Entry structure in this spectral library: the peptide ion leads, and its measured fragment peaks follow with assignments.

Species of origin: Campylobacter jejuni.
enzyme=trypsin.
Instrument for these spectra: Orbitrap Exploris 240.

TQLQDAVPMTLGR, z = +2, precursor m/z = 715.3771
175.119/89 <y1>,
183.149/74,
203.083/477,
219.303/83,
221.720/82,
227.808/210,
227.824/644,
230.113/485 <b2>,
322.718/84,
342.913/78,
343.198/128 <b3>,
486.250/94,
512.668/88,
618.020/93,
674.365/999 <y6>,
773.440/170 <y7>,
844.471/252 <y8>,
959.501/401 <y9>,
1087.560/269 <y10>,
1191.816/87,
1200.632/360 <y11>
Conf.: confident